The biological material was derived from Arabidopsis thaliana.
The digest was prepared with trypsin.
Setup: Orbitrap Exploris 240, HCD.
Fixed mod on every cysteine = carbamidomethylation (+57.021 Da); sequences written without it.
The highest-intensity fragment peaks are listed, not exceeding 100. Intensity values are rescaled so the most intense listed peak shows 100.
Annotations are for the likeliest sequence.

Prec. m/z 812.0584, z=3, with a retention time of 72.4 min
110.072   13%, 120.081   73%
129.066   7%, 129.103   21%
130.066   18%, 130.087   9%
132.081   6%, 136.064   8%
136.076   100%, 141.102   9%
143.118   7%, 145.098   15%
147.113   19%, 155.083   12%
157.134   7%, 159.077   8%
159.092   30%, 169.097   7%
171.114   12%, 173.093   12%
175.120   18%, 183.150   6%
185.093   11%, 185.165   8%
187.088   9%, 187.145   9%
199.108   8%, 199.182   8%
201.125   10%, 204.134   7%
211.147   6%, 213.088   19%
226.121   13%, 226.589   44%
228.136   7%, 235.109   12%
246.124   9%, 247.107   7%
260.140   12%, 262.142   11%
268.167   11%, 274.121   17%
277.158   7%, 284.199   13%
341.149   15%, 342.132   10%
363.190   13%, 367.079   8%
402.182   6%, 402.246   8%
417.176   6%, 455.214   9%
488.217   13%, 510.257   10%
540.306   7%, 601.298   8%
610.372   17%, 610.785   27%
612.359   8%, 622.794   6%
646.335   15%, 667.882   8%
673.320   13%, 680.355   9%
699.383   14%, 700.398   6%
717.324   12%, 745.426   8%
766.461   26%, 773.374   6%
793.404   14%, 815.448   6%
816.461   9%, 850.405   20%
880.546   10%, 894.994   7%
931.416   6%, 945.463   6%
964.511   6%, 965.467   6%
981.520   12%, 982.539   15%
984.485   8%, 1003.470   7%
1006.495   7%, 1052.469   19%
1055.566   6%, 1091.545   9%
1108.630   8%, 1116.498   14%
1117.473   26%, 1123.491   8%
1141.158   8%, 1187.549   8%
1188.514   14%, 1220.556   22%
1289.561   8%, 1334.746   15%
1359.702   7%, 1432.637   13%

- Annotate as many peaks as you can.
  y1 +K at 147.113, y2 +D at 262.142, y3 +T at 363.190, y4 +F at 510.257, y5 +Y at 673.320, y7 +Q[+0.9840]E at 931.416, y9 +GE at 1117.473, y10 +A at 1188.514, y11 +T at 1289.561, b2 +IG at 171.114, b3 +I at 284.199, b9 at 982.539, y1-H2O at 129.103, y1-NH3 at 130.087, y3-H2O++ at 173.093, a2 at 143.118, F immonium at 120.081, Y immonium at 136.076, W immonium at 159.092

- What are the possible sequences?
  - IGILNTPSWYTAGEQ[+0.9840]EYFTDK (confident)

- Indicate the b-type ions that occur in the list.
  b2, b3 and b9.

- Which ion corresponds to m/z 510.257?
  Assignment for m/z 510.257: y4, i.e. the last 4 residues (FTDK), charge 1+.